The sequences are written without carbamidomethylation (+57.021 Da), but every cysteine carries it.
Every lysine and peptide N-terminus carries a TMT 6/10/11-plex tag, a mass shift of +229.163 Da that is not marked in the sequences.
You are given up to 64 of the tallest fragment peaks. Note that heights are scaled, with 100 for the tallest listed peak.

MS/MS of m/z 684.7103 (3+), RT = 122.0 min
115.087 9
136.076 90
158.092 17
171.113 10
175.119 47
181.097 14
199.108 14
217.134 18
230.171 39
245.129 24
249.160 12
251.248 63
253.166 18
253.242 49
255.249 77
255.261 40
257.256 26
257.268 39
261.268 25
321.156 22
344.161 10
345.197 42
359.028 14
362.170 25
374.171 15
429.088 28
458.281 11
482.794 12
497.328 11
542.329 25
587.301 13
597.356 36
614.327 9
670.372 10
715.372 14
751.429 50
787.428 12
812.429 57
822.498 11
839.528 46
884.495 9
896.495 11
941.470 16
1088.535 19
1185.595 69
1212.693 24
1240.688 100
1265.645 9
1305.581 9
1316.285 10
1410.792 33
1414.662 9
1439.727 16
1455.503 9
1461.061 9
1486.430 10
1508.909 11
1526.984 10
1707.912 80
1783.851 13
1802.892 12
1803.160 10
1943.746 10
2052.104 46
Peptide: DIRPGVPFEPTYIYR
Chance of being right: 99%
Mods: only the fixed ones
Molecular formula: C94[13C]4H147N22[15N]O25
Error: +2.3 ppm
Matched intensity: 56%
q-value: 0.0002
Residues the ladder does not order: R3-V6, Y12-Y14
Annotation:
115.087 9 unassigned
136.076 90 imm(Y)
158.092 17 y1-17
171.113 10 internal PT-28
175.119 47 y1
181.097 14 internal PT-18
199.108 14 internal PT
217.134 18 internal PF-28
230.171 39 intact tag
245.129 24 internal PF
249.160 12 unassigned
251.248 63 unassigned
253.166 18 unassigned
253.242 49 unassigned
255.249 77 unassigned
255.261 40 unassigned
257.256 26 unassigned
257.268 39 unassigned
261.268 25 unassigned
321.156 22 y2-17
344.161 10 internal PTY-18
345.197 42 b1
359.028 14 unassigned
362.170 25 internal PTY
374.171 15 internal PFE
429.088 28 unassigned
458.281 11 b2
482.794 12 b7^2
497.328 11 unassigned
542.329 25 unassigned
587.301 13 unassigned
597.356 36 b3-17
614.327 9 y4
670.372 10 unassigned
715.372 14 y5
751.429 50 b5-17
787.428 12 unassigned
812.429 57 y6
822.498 11 unassigned
839.528 46 unassigned
884.495 9 unassigned
896.495 11 unassigned
941.470 16 y7
1088.535 19 y8
1185.595 69 y9
1212.693 24 a9
1240.688 100 b9
1265.645 9 unassigned
1305.581 9 unassigned
1316.285 10 unassigned
1410.792 33 unassigned
1414.662 9 unassigned
1439.727 16 unassigned
1455.503 9 unassigned
1461.061 9 unassigned
1486.430 10 unassigned
1508.909 11 unassigned
1526.984 10 unassigned
1707.912 80 y14
1783.851 13 unassigned
1802.892 12 unassigned
1803.160 10 unassigned
1943.746 10 unassigned
2052.104 46 precursor

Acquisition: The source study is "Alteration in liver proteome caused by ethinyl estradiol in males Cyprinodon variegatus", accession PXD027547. The sample analysed here came from Cyprinodon variegatus. Liver proteins extracted in urea/thiourea/CHAPS by sonication, acetone precipitated, trypsin digested, TMT10-plex labelled, pooled, high-pH reversed-phase fractionated into 8 fractions; nanoLC (EASY-nLC) ESI-MS/MS on LTQ Orbitrap Elite. Recorded for this sample: run type: fraction series; material: liver; sex: male; TMT mix: 5 ethinyl estradiol 100 ng/L pools and 5 solvent control (DMSO) pools; time: 7 days exposure. Enzymatic digestion was performed using trypsin. Data acquired on LTQ Orbitrap Elite.